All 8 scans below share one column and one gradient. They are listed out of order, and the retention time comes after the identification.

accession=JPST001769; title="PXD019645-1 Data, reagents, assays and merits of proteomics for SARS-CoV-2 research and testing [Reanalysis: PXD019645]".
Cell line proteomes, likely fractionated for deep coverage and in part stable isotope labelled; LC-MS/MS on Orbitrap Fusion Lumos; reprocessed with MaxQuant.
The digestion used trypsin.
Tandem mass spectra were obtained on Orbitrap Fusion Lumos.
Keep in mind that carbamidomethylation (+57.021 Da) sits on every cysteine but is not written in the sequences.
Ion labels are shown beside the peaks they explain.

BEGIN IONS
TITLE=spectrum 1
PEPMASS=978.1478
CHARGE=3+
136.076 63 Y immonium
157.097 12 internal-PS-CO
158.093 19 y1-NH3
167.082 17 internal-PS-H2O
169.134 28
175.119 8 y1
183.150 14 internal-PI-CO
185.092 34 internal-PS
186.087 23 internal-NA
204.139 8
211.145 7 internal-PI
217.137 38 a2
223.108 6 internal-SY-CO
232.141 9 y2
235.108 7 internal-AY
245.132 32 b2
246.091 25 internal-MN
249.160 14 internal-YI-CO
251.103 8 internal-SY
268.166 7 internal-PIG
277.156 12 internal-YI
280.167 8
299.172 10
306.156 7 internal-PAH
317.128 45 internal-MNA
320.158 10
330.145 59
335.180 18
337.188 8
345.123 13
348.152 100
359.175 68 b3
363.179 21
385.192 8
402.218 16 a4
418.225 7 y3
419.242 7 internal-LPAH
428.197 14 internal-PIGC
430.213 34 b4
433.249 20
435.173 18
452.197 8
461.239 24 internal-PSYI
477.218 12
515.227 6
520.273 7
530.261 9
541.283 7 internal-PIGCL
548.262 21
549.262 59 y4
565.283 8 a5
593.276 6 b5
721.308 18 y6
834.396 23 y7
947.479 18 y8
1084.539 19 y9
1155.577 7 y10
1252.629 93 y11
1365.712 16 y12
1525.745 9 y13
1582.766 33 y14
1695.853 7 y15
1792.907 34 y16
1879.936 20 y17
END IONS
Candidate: LMNAYPSYISPIGCLPAHLLGDMWGR
Reliability: 0.99
Recorded at 16.6 min

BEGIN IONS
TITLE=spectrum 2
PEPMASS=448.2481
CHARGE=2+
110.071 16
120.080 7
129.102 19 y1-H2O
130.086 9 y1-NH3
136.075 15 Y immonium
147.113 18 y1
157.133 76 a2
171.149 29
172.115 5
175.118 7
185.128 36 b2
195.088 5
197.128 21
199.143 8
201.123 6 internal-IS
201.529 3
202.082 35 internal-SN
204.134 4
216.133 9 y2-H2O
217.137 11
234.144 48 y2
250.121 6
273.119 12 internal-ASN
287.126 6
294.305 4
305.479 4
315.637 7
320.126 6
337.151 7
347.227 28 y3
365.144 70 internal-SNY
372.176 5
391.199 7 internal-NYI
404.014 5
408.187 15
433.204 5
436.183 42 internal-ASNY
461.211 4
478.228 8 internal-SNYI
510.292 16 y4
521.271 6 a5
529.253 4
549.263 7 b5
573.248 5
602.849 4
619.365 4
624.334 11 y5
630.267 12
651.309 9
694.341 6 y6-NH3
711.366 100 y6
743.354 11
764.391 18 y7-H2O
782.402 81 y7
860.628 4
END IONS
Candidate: LASNYISK
Reliability: 0.99
Recorded at 5.3 min

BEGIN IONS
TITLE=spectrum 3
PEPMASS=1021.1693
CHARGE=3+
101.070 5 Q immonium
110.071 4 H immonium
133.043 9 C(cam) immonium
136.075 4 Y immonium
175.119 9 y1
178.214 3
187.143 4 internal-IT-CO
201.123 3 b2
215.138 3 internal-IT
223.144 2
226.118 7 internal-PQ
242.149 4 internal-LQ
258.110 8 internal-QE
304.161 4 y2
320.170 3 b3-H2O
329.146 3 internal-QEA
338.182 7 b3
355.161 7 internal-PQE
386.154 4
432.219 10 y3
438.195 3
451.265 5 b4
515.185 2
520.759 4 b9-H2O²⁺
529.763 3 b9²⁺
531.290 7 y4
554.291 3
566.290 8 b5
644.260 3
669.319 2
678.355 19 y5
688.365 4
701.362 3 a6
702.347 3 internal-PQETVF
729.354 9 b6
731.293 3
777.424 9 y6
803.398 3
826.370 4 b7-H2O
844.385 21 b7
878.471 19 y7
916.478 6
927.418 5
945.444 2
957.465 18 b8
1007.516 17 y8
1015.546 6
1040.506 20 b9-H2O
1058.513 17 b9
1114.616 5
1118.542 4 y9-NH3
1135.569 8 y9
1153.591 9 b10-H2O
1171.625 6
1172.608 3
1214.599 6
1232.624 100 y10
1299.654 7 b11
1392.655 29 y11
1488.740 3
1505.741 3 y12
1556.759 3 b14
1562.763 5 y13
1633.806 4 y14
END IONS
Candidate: LSHLDYDITLQEAGLCPQETVFVQER
Reliability: 0.99
Recorded at 14.1 min

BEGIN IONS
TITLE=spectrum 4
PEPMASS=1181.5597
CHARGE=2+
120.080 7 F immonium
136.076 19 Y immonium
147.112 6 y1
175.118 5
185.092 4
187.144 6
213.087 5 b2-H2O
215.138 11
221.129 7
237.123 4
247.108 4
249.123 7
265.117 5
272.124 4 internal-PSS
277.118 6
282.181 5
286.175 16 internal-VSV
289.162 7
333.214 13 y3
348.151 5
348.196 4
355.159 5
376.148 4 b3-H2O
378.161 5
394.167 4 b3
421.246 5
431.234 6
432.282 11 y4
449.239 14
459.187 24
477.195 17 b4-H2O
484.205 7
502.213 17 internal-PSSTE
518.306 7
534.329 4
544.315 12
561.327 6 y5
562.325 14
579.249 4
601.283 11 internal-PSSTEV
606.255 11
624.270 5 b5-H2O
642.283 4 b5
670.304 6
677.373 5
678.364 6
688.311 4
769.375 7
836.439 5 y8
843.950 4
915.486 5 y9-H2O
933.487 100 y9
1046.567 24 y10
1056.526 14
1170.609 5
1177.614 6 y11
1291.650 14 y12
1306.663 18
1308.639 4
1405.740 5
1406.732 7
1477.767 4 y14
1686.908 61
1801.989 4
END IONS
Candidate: ETYTFENSVNMLPSSTEVSVK
Reliability: 0.99
Recorded at 13.1 min

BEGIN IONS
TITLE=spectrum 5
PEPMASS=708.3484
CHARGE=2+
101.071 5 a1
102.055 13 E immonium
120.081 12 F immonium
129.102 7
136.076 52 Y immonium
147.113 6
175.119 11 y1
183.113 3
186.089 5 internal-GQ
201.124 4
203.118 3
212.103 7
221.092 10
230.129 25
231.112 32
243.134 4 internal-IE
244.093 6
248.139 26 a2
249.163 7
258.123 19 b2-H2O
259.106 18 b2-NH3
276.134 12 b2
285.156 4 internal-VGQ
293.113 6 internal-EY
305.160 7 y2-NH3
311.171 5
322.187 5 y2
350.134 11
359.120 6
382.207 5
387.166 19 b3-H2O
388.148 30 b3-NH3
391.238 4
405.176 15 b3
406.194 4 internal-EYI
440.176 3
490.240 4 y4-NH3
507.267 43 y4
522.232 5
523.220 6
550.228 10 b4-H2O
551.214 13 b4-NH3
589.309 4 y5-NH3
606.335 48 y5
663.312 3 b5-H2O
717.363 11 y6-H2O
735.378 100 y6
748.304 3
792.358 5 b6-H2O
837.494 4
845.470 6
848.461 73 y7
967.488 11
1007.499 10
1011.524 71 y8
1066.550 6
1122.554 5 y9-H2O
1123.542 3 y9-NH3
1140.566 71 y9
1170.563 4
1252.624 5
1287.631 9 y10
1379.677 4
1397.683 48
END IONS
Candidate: QFEYIEVGQFR
Reliability: 0.99
Recorded at 12.2 min

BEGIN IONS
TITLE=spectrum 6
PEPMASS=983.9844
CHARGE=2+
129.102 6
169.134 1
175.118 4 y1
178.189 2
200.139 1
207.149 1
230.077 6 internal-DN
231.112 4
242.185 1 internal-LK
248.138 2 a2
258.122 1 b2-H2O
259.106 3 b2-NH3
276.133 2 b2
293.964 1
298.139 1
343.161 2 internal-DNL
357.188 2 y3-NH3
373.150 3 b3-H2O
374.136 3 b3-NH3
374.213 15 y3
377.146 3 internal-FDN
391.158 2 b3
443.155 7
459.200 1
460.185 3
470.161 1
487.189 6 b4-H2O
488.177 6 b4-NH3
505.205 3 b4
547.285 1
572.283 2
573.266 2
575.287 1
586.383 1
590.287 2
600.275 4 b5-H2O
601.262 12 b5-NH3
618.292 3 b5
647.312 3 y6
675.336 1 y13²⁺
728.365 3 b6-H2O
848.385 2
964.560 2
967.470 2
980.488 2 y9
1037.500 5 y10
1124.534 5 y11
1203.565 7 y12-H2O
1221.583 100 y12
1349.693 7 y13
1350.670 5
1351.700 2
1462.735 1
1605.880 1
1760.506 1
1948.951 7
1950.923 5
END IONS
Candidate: QFDNLKPSGGYITGDQAR
Reliability: 0.98
Recorded at 8.2 min

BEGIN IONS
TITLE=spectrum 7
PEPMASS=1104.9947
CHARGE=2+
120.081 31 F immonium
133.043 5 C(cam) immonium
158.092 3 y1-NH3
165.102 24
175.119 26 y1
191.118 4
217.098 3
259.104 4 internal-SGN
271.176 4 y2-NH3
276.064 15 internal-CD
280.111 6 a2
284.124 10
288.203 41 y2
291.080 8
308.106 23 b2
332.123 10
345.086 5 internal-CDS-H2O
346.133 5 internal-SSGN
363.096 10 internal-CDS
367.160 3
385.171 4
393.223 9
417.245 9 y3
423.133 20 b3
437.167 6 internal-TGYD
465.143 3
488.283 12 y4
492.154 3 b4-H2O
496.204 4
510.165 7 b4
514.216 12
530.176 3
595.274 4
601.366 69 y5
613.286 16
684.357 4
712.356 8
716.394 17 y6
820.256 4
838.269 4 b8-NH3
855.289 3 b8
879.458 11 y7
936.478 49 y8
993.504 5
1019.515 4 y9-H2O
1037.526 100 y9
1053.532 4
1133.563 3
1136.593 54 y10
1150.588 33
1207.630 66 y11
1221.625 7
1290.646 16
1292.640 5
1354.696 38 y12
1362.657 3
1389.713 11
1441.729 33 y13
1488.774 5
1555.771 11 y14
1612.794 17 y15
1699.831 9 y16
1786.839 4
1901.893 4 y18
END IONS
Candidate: FCDSSGNSFAVTGYDLAEIR
Reliability: 0.99
Recorded at 13.7 min

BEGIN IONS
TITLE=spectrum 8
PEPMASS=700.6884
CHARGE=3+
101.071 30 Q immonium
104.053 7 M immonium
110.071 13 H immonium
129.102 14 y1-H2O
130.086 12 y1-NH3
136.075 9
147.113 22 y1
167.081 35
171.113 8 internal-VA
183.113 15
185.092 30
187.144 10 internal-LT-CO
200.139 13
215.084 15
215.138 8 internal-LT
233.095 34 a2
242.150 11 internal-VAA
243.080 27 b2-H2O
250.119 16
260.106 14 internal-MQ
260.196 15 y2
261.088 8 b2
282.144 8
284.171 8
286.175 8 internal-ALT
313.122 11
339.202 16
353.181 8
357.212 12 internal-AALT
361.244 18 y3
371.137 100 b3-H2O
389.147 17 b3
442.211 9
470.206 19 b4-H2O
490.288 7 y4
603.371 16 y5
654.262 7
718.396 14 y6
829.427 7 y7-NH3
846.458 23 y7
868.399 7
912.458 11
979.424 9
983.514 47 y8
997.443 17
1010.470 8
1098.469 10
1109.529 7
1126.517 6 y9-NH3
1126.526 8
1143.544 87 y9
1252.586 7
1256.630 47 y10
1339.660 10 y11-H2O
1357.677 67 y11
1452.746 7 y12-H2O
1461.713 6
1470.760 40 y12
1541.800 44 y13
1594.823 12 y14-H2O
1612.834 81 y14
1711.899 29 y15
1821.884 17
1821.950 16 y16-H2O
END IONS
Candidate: EMQVAALTICHQDLETLK
Reliability: 0.99
Recorded at 11.6 min